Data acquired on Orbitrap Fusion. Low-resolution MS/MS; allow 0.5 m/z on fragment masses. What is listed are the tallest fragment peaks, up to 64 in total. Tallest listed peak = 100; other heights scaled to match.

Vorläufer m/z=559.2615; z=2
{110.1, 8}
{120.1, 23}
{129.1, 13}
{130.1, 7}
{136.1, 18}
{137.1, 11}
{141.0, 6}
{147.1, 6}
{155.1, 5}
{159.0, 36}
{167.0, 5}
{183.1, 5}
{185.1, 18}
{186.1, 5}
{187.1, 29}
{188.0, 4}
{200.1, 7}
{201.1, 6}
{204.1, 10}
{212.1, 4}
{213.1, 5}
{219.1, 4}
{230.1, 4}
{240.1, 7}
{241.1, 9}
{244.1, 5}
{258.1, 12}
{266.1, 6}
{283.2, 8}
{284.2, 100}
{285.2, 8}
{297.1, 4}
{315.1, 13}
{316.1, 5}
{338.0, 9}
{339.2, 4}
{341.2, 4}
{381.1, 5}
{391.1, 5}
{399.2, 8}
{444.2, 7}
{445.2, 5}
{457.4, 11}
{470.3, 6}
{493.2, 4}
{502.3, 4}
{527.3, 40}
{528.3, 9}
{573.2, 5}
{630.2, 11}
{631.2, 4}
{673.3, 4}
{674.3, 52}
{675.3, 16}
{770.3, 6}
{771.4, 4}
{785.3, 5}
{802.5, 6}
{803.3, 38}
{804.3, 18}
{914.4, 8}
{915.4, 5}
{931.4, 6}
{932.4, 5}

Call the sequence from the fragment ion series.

The precursor's neutral mass is 1116.508 Da, given m/z 559.2615 and charge 2+.

y series, read from the C-terminus, beginning at water plus a proton (19.018):
y(n) 185.1: +166.1 = a gap (residues unknown)
y(n) 284.2: +99.1 = V
y(n) 399.2: +115.0 = D
y(n) 470.3: +71.1 = A
y(n) 527.3: +57.0 = G
y(n) 674.3: +147.0 = F
y(n) 803.3: +129.0 = E
y(n) 931.4: +128.1 = K/Q
Gap between the last y ion and the whole peptide (MH+): 186.1 = a gap consistent with W, or A + D, or E + G, or S + V

b series, N-terminal residue first, counted from a proton (1.007):
b(n) 187.1: +186.1 = a gap consistent with W, or A + D, or E + G, or S + V
b(n) 315.1: +128.0 = K/Q
b(n) 444.2: +129.1 = E

Sequence with mass gaps: {186.1}(K/Q)EFGADV{166.1}.

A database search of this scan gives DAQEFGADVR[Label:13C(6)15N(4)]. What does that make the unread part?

186.1: DA, 186.064 by calculation
166.1: R[Label:13C(6)15N(4)], 166.109 by calculation
The peptide's calculated mass is 1116.508 Da.

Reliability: 99%
Peak labels: 120.1 [Imm-F], 159.0 [a2], 167.0 [y1-H2O], 185.1 [y1], 187.1 [b2], 266.1 [y2-H2O], 284.2 [y2], 297.1 [b3-H2O], 315.1 [b3], 338.0 [y6(2+)], 399.2 [y3], 444.2 [b4], 457.4 [y8-H2O(2+)], 470.3 [y4], 527.3 [y5], 528.3 [y5 13C], 573.2 [b5-H2O], 630.2 [b6-H2O], 674.3 [y6], 675.3 [y6 13C], 785.3 [y7-H2O], 803.3 [y7], 804.3 [y7 13C], 914.4 [y8-NH3], 931.4 [y8], 932.4 [y8 13C]